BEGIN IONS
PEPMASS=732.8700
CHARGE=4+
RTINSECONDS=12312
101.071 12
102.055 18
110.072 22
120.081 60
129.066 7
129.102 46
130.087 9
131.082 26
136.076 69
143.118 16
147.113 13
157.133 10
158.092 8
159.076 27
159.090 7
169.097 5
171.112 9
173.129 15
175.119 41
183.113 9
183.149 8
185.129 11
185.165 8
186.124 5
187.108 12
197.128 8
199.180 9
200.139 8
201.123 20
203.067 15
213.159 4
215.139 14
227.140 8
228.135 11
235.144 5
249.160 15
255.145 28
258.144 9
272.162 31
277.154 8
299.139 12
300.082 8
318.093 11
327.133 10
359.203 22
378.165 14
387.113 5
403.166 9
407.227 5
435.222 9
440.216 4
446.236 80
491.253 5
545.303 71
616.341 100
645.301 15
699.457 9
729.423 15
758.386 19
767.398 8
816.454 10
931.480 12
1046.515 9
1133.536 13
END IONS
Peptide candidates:
#1 SALYYVDLIGGKC[Carbamidomethyl]ELLSDDSLAVSSPR, confident, 99%
Modifications: carbamidomethylation on C13 | Precursor mass error: -2.6 ppm | Intensity explained: 73% | Bond coverage: 13 of 26 | Protein: Acylamino-acid-releasing enzyme (APEH, P13798) | Order not shown by the fragments: S1-A2, Y5-L16, S25-P26
Peak labels:
  102.055 imm(E)
  131.082 a2
  136.076 imm(Y)
  143.118 int IG-28
  157.133 int AL-28
  158.092 y1-17
  159.076 b2
  169.097 int VS-18
  171.112 int IG
  173.129 int LS-28
  175.119 y1
  183.113 int LS-18
  185.129 int AL
  186.124 int GK
  187.108 int VS
  201.123 int LS
  203.067 int SD
  228.135 int IGG
  249.160 int LY-28
  255.145 y2-17
  258.144 int AVS
  272.162 b3
  277.154 int LY
  299.139 int YY-28
  300.082 int SDD-18
  318.093 int SDD
  327.133 int YY
  359.203 y3
  378.165 int YVD
  403.166 int C[Carbamidomethyl]EL
  407.227 a4
  435.222 b4
  440.216 int LYY
  446.236 y4
  491.253 int YVDL
  545.303 y5
  616.341 y6
  729.423 y7
  816.454 y8
  931.480 y9
  1046.515 y10
  1133.536 y11

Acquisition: In terms of species, the sample is from Homo sapiens. Breast tumor biopsy proteomes were interpreted against reference proteome profiles of primary mammary fibroblasts (quiescent, TGFβ- or IL-1β-treated) and of a breast carcinoma cell line. This dataset holds the reference profile of untreated ZR-75-1 breast cancer cells, cytoplasmic fraction, analysed by label-free shotgun proteomics. Conditions of this sample: strain: ZR-75-1; material: cultured breast cancer cells; health: breast carcinoma cell line; method: label-free LC-MS/MS, Q Exactive. Proteins were digested with trypsin. These are HCD spectra.